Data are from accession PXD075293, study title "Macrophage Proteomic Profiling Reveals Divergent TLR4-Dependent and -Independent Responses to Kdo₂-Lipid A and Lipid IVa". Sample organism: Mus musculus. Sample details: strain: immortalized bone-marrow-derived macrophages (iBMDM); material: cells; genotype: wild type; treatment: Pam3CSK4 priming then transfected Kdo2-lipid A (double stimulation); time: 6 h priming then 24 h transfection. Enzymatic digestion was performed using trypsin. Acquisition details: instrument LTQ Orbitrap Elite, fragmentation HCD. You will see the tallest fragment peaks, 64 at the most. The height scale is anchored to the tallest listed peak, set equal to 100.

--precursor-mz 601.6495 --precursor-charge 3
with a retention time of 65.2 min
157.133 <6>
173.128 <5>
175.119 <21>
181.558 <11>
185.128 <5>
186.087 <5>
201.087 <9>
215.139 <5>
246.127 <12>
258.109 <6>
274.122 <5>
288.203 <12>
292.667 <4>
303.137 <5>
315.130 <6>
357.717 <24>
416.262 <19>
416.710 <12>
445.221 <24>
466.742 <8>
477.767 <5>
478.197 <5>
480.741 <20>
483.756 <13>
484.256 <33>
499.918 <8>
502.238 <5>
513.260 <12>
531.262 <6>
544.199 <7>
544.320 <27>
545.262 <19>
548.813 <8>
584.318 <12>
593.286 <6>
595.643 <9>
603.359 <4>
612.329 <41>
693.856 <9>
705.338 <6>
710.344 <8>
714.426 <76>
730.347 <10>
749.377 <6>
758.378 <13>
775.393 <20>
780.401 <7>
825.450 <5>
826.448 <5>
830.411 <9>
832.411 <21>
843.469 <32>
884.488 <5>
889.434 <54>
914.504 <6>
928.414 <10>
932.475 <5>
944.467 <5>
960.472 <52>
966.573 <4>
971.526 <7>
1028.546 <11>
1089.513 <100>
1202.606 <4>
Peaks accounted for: {"y1 +R": 175.119, "y2 +I": 288.203, "y3 +Q": 416.262, "y4 +Q": 544.320, "y6 +IG": 714.426, "y6++": 357.717, "y7 +E": 843.469, "y8 +A": 914.504, "y9 +G": 971.526, "y10 +G": 1028.546, "b4": 513.260, "b5 +V": 612.329, "b6 +Y": 775.393, "b7 +G": 832.411, "b7++": 416.710, "b8 +G": 889.434, "b8++": 445.221, "b9 +A": 960.472, "b9++": 480.741, "b10 +E": 1089.513, "b10++": 545.262, "b11 +I": 1202.606, "b14++ +GQQ": 758.378, "y5-NH3": 584.318, "y7-H2O": 825.450, "y7-NH3": 826.448, "b11-NH3++": 593.286, "a9": 932.475, "precursor-H2O+++": 595.643, "internal-GQ": 186.087, "internal-AE": 201.087, "internal-GAE": 258.109, "internal-GGAE": 315.130}
Candidate sequences:
  RPC[+57.0215]VVYGGAEIGQQIR [confident]
Elemental formula: C77H127N25O23S; Theoretical neutral mass: 1801.9257 Da; Precursor mass error: +0.5 ppm; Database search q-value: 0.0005; Protein match: ATP-dependent RNA helicase DDX3X (Ddx3x, Q62167); Protein positions: 296-311; Precursor neutral mass: 1801.927 Da